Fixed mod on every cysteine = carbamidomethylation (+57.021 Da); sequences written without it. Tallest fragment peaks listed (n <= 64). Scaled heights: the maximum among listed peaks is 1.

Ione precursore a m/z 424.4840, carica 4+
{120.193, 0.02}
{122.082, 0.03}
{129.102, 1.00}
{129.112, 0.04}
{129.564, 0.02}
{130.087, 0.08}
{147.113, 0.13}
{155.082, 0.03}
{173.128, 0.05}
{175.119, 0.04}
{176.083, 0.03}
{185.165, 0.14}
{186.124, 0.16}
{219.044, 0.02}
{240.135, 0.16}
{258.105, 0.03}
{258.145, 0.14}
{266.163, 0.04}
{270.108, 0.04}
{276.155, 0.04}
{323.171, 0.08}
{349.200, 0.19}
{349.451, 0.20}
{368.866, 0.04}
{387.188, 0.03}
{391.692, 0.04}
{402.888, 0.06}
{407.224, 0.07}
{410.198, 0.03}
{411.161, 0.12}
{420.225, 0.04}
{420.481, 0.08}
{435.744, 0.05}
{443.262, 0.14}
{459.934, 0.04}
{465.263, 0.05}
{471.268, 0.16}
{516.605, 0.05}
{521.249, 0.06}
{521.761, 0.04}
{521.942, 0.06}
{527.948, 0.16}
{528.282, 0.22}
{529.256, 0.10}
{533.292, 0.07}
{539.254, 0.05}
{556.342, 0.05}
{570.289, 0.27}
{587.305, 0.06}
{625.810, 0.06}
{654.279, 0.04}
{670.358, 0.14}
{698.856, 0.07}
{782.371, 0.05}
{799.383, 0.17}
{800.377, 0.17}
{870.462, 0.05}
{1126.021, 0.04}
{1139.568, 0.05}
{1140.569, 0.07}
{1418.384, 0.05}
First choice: IGKKEPGDTVHKEEK, 0.99
Mods: none
Calculated monoisotopic mass: 1693.8999 Da
Error: +4.1 ppm
Intensity explained: 51%
Species: Homo sapiens
Residues the ladder does not order: G2-K3, K4-E5, G7-D8, T9-V10, K12-E13
Fragment assignments: y1 147.113, y2 276.155, y4 533.292, y5 670.358, y7 870.462, y7^2 435.744, y9^2 521.761, y10 1139.568, y10^2 570.289, y12^2 698.856, y14^3 527.948, b5 556.342, y1-H2O 129.102, y1-NH3 130.087, y2-H2O 258.145, y3-H2O 387.188, y11-H2O^2 625.810, parent-NH3^4 420.225, internal PGD 270.108, internal GKKE 443.262, y14^3 M+1 528.282, y10 M+1 1140.569

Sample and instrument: The sample analysed here came from Homo sapiens. Sample conditions: strain: U2OS; treatment: hydroxyurea; time: 2 h; extract: His10-SUMO-2 conjugate purification (denaturing). The proteins were cleaved with trypsin. The fragmentation method was HCD.